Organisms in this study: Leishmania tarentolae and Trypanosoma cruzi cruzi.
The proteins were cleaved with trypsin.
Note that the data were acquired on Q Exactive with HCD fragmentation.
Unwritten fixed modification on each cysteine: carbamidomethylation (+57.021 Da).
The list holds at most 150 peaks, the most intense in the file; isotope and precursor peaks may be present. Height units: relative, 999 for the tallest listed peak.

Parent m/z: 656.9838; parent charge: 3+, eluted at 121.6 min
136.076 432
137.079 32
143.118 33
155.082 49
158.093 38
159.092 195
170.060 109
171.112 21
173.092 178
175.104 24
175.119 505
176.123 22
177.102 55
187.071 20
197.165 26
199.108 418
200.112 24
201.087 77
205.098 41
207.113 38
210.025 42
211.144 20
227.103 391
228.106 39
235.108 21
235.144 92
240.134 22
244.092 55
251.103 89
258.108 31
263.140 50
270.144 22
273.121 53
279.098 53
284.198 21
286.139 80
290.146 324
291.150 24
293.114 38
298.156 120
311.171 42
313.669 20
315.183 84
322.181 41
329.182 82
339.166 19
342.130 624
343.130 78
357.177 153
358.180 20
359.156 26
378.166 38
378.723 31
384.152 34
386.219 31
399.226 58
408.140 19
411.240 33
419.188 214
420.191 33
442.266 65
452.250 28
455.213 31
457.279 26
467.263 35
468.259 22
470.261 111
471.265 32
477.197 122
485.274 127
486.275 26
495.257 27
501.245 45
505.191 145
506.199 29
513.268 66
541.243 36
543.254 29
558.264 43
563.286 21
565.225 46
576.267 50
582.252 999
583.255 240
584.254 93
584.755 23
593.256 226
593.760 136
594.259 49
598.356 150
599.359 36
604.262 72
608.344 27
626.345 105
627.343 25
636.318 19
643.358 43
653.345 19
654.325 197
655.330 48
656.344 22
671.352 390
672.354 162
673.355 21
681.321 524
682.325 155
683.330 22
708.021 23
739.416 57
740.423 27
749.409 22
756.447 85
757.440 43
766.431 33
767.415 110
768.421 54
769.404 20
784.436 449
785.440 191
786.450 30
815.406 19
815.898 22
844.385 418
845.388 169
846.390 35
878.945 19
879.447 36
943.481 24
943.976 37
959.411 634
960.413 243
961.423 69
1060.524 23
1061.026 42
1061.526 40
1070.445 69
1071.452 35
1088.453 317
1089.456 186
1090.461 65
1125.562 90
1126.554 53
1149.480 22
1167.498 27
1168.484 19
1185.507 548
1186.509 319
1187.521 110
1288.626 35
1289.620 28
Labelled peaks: 175.119 y1 +R, 290.146 y2 +D, 419.188 y3 +E, 582.252 y4 +Y, 681.321 y5 +V, 844.385 y6 +Y, 959.411 y7 +D, 1088.453 y8 +E, 1185.507 y9 +P, 593.256 y9²⁺, 315.183 b2 +WK, 158.093 b2²⁺, 386.219 b3 +A, 501.245 b4 +D, 558.264 b5 +G, 671.352 b6 +L, 784.436 b7 +L, 1125.562 b10 +PED, 563.286 b10²⁺, 1288.626 b11 +Y, 273.121 y2-NH3, 565.225 y4-NH3, 1070.445 y8-H2O, 1167.498 y9-H2O, 1168.484 y9-NH3, 298.156 b2-NH3, 541.243 b5-NH3, 653.345 b6-H2O, 654.325 b6-NH3, 766.431 b7-H2O, 767.415 b7-NH3, 643.358 a6, 143.118 int(GL-CO), 171.112 int(GL), 187.071 int(AD), 199.108 int(PE-CO), 211.144 int(LP), 227.103 int(PE), 235.144 int(YV-CO), 244.092 int(ADG), 251.103 int(DY-CO), 263.140 int(YV), 279.098 int(DY), 284.198 int(GLL), 286.139 int(DGL), 293.114 int(YE), 342.130 int(PED), 357.177 int(ADGL), 378.166 int(DYV), 399.226 int(DGLL), 408.140 int(EDY), 455.213 int(LPED), 505.191 int(PEDY), 604.262 int(PEDYV), 136.076 Imm-Y, 159.092 Imm-W, 137.079 Imm-Y M+1, 176.123 y1 M+1, 200.112 int(PE-CO) M+1, 228.106 int(PE) M+1, 291.150 y2 M+1, 343.130 int(PED) M+1, 358.180 int(ADGL) M+1, 420.191 y3 M+1, 506.199 int(PEDY) M+1, 583.255 y4 M+1, 584.254 y4 M+2, 593.760 y9²⁺ M+1, 594.259 y9²⁺ M+2, 655.330 b6-NH3 M+1, 672.354 b6 M+1, 673.355 b6 M+2, 682.325 y5 M+1, 683.330 y5 M+2, 768.421 b7-NH3 M+1, 785.440 b7 M+1, 786.450 b7 M+2, 845.388 y6 M+1, 846.390 y6 M+2, 960.413 y7 M+1, 961.423 y7 M+2, 1071.452 y8-H2O M+1, 1089.456 y8 M+1, 1090.461 y8 M+2, 1186.509 y9 M+1, 1187.521 y9 M+2, 1289.620 b11 M+1
Candidates, best first:
  WKADGLLPEDYVYEDR (0.99)
PTMs: none | Molecular formula: C90H129N21O29 | Calculated monoisotopic mass: 1967.9265 Da | Explained intensity: 82% | Backbone bonds with an ion: 14 of 15 | Source protein: Uncharacterized protein (LtaPh_3007200, A0A640KLP6) | Protein's organism: Leishmania tarentolae